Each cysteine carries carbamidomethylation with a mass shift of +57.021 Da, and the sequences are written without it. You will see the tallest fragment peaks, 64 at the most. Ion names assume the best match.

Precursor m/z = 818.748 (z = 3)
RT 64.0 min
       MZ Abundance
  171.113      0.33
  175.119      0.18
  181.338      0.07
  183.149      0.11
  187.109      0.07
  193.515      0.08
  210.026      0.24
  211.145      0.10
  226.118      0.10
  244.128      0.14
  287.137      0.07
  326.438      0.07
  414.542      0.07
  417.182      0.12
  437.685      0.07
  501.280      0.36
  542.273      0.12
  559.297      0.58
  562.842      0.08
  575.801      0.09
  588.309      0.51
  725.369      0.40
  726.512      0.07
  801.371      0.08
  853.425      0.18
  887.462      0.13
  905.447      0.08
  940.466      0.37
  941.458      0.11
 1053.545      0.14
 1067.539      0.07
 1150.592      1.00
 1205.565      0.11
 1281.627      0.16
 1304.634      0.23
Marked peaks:
b2+ 171.113
y1+ 175.119
internal-PL-CO 183.149
internal-VS 187.109
internal-PL 211.145
internal-DK 244.128
internal-SAQ 287.137
b4+ 417.182
y5+ 501.280
y11++ 575.801
y6+ 588.309
y7+ 725.369
y8+ 853.425
b8+ 887.462
y9+ 940.466
y10+ 1053.545
y11+ 1150.592
y12+ 1281.627
b12+ 1304.634
Best match: VAMDKKDVSAQMPLSQHSPAASR
P(correct): 0.99
Chemical formula: C102H172N32O34S2 | Backbone bonds with an ion: 12 of 22 | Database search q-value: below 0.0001 | Protein match: Pentacotripeptide-repeat region of PRORP domain-containing protein (LtaPh_1809200, A0A640KFG6)

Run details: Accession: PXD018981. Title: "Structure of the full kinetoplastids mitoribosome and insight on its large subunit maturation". Organisms in this study: Leishmania tarentolae and Trypanosoma cruzi cruzi. Proteolytic enzyme: trypsin. Fragmentation by HCD; spectra measured on Q Exactive.